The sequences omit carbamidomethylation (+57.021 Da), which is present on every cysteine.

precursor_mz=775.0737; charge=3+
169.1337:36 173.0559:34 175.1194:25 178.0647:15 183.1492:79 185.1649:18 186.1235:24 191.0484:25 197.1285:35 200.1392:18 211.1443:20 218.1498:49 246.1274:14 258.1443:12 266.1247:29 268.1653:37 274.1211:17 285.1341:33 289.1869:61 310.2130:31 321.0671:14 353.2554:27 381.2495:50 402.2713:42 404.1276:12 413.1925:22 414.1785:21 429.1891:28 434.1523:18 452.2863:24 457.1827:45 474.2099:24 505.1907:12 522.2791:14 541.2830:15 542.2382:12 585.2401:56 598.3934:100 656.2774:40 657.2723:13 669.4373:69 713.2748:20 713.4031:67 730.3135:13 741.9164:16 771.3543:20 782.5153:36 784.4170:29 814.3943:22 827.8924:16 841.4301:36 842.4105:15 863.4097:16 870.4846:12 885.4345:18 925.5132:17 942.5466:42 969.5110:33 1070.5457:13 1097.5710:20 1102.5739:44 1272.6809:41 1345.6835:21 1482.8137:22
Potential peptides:
1. [Carbamyl]-EFHQAGKPIGLCCIAPVLAAK, 99%
Elemental formula: C103H167N29O28S2
Share of listed intensity explained: 71%
Backbone bonds with an ion: 14 of 20
Species: Homo sapiens
Neutral mass: 2322.199 Da
Residues whose order the peaks leave open: F2-H3, G6-K7, P8-I9, G10-L11, P16-V17, A20-K21
Peak assignments:
* 598.3934 = y6
* 183.1492 = internal PI-CO
* 669.4373 = y7
* 289.1869 = y3
* 585.2401 = b4
* 381.2495 = internal PIGL
* 218.1498 = y2
* 457.1827 = b3
* 1102.5739 = y10
* 402.2713 = y4
* 942.5466 = y9
* 1272.6809 = y12
* 656.2774 = b5
* 268.1653 = internal PIG
* 782.5153 = y8
* 169.1337 = internal PV-CO
* 197.1285 = internal PV
* 173.0559 = b1
* 285.1341 = internal FH
* 310.2130 = internal PVL
* 266.1247 = internal HQ
* 429.1891 = a3
* 186.1235 = internal GK
* 452.2863 = internal PVLAA
* 1482.8137 = y14
* 413.1925 = internal FHQ
* 211.1443 = internal PI
* 771.3543 = b13++
* 434.1523 = internal LCC
* 200.1392 = y2-H2O
* 925.5132 = y9-NH3
* 274.1211 = internal LC
* 827.8924 = b14++
* 863.4097 = b15++
* 741.9164 = y14++
* 541.2830 = internal PIGLC
* 321.0671 = internal CC
* 246.1274 = internal LC-CO
* 505.1907 = internal CCIA

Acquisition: Organism of origin: Homo sapiens. Recorded for this sample: material: lung tissue; clinical group: lung squamous cell carcinoma tumor; method: label-free LC-MS/MS, Q Exactive, basic reversed-phase fractionation; fraction: bRPLC fraction 12. Digest: trypsin. The data were collected using HCD fragmentation.